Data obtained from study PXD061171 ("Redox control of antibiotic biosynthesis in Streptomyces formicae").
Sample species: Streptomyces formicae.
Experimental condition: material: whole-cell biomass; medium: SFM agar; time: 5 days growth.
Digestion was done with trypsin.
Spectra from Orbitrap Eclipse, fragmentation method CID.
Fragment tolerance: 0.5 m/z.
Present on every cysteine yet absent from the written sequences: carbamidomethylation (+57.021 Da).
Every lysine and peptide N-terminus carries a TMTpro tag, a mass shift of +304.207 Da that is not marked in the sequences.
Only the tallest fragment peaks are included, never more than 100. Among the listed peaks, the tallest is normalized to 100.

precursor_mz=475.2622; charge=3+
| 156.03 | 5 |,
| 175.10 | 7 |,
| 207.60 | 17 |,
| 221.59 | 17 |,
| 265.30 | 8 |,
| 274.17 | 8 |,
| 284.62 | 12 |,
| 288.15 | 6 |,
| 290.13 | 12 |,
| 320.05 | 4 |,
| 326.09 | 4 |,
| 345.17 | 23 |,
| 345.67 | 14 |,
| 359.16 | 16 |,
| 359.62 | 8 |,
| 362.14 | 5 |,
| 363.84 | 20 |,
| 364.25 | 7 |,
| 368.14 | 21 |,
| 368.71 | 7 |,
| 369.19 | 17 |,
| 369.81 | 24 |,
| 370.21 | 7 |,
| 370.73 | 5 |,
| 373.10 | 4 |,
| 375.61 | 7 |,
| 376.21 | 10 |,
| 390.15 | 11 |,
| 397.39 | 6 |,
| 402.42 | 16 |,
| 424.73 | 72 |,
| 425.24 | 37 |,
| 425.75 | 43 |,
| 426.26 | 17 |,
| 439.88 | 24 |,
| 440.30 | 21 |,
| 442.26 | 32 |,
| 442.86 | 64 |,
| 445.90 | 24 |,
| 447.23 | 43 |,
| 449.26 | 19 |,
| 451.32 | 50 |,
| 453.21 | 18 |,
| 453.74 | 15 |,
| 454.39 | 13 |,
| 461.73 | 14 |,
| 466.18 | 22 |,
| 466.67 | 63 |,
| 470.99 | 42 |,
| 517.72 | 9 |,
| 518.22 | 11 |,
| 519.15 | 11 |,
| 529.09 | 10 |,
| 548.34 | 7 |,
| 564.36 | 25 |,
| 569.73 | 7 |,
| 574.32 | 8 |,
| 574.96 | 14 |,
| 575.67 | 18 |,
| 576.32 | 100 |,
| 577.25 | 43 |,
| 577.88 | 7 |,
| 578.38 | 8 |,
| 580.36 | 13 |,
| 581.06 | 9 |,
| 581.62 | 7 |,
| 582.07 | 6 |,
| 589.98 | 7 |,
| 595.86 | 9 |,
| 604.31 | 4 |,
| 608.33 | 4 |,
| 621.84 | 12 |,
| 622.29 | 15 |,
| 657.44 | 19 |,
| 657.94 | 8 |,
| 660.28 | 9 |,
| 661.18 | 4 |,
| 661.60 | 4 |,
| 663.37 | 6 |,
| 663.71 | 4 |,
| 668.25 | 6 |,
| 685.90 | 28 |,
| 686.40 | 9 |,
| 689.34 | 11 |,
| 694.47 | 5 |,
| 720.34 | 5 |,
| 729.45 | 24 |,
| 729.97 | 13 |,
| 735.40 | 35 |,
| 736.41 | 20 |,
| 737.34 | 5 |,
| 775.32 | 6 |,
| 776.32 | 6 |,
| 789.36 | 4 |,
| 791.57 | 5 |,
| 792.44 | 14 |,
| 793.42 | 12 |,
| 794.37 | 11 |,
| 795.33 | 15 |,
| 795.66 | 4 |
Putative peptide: TESLLGESQR [90%]
PTMs: only the fixed ones
Mass error: +0.6 ppm
Bonds covered: 6 of 9
Source protein: Circadian input-output histidine kinase CikA (KY5_2675, A0A291Q895)
Protein positions: 926-935
Taxon: Streptomyces formicae
Fragment ions:
- y1, 175.10
- y6++, 345.17
- y3, 390.15
- b5++, 424.73
- b6++, 453.21
- b7++, 517.72
- y4, 519.15
- y5, 576.32
- y5 M+1, 577.25
- b3-H2O, 604.31
- b3, 622.29
- y6, 689.34
- b4, 735.40
- b4 M+1, 736.41